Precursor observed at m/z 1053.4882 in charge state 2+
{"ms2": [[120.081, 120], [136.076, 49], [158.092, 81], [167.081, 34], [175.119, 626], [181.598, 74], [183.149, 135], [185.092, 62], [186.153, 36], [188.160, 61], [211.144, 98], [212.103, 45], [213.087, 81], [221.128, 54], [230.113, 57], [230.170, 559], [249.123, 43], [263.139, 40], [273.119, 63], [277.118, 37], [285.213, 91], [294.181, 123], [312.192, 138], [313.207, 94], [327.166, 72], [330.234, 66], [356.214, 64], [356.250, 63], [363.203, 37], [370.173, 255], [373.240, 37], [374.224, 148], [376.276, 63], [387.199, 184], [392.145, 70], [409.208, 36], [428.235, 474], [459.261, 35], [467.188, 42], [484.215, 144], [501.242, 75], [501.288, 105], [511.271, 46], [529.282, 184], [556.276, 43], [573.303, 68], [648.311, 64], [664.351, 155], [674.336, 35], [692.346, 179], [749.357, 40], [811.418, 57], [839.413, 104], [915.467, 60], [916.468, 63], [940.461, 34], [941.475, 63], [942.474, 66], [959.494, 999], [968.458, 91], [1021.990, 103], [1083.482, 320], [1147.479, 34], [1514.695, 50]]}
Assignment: [TMT6plex]-M[Oxidation]DTYFEDPLTFNPDR [0.90]
Modifications: a TMT 6/10/11-plex tag on the N-terminus and oxidation on M1
Theoretical neutral mass: 2104.9615 Da
Matched intensity: 68%
Cleavages seen: 6 of 14
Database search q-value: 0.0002
Observed mass: 2104.962 Da
Residues whose order the peaks leave open: M1-D7, P8-L9, P13-D14
What each peak is:
- 959.49: y8
- 175.12: y1
- 230.17: intact tag
- 428.24: b2-CH4SO
- 1083.48: b7-CH4SO
- 370.17: y3-NH3
- 529.28: b3-CH4SO
- 387.20: y3
- 692.35: b4-CH4SO
- 484.22: y4-NH3
- 312.19: int PLT
- 294.18: int PLT-H2O
- 120.08: Imm-F
- 839.41: b5-CH4SO
- 968.46: b6-CH4SO
- 158.09: y1-NH3
- 501.24: y4
- 392.15: int FED
- 573.30: int PLTFN
- 942.47: y8-NH3
- 648.31: y5
- 941.48: y8-H2O
- 273.12: y2-NH3
- 136.08: Imm-Y
- 749.36: y6
- 459.26: int PLTF
- 1147.48: b7

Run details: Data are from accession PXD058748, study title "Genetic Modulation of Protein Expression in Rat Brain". Origin (species): Rattus norvegicus. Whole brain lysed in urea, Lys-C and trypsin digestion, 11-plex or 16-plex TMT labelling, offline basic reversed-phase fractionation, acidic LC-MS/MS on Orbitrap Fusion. Sample conditions: material: whole brain. The proteins were cleaved with trypsin. Tandem mass spectra were obtained on Orbitrap Fusion by means of HCD fragmentation.